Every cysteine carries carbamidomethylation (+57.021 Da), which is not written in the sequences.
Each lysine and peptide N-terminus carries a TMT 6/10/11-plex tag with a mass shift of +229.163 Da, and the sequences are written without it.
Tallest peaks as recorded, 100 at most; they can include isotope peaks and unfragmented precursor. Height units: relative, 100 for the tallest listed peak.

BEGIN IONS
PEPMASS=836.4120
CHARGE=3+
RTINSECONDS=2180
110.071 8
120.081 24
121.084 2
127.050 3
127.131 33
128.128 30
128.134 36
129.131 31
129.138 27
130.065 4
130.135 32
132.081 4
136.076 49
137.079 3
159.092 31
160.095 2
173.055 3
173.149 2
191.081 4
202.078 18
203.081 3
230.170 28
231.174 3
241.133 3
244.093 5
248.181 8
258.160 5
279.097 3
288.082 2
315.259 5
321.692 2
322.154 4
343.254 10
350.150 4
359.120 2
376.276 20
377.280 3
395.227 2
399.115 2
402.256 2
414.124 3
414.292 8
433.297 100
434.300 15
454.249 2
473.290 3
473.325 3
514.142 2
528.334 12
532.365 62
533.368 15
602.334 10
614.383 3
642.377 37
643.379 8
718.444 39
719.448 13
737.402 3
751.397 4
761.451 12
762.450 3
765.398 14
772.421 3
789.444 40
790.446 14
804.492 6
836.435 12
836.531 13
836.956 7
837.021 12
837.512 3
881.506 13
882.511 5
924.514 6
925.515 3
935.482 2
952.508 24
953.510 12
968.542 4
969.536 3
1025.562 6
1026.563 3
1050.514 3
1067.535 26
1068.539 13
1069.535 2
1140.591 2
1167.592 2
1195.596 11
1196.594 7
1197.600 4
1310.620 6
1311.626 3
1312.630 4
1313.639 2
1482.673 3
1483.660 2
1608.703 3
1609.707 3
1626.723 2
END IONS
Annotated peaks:
y1 +K	376.276
y2 +G	433.297
y3 +V	532.365
y4 +W	718.444
y5 +Y	881.506
y6 +S	968.542
y7 +G	1025.562
y8 +D	1140.591
y10 +N[+0.9840]G	1312.630
b1 +L	343.254
b2 +A	414.292
b3 +N	528.334
b4 +N	642.377
b5 +F	789.444
b6 +Y	952.508
b7 +D	1067.535
b8 +Q	1195.596
b9 +N[+0.9840]	1310.620
b11 +GD	1482.673
b13 +GS	1626.723
b5-17	772.421
b6-17	935.482
b7-17	1050.514
b13-18	1608.703
a1	315.259
a4	614.383
a5	761.451
a6	924.514
a8	1167.592
int. N[+0.9840]G	173.055
int. DQ	244.093
int. YD	279.097
int. N[+0.9840]GD	288.082
int. YW-28	322.154
int. YW	350.150
int. DQN[+0.9840]	359.120
imm. F	120.081
imm. Y	136.076
imm. W	159.092
intact tag	230.170
tag reporter	127.131
tag reporter	128.128
tag reporter	128.134
tag reporter	129.131
tag reporter	129.138
tag reporter	130.135
imm. F M+1	121.084
imm. Y M+1	137.079
imm. W M+1	160.095
intact tag M+1	231.174
y1 M+1	377.280
y2 M+1	434.300
y3 M+1	533.368
b4 M+1	643.379
y4 M+1	719.448
a5 M+1	762.450
b5 M+1	790.446
y5 M+1	882.511
a6 M+1	925.515
b6 M+1	953.510
y7 M+1	1026.563
b7 M+1	1068.539
b7 M+2	1069.535
b8 M+1	1196.594
b8 M+2	1197.600
b9 M+1	1311.626
y10 M+1	1313.639
b13-18 M+1	1609.707
Interpretation: LANNFYDQN[+0.9840]GDGSYWVGK [0.99]
Calculated monoisotopic mass: 2506.2170 Da | Precursor mass error: -1.1 ppm | Bonds covered: 17 of 17 | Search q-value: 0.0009 | Order taken from the database: none

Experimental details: The origin of the sample is Chryseobacterium sp. P567. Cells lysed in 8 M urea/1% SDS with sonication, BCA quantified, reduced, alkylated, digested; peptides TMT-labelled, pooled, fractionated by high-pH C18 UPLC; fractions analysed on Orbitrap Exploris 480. Experimental condition: strain: WX1; material: cells; time: 24 h; medium: doxycycline degradation medium. Proteolysis: trypsin. Spectra were acquired by HCD fragmentation; the instrument was Orbitrap Exploris 480.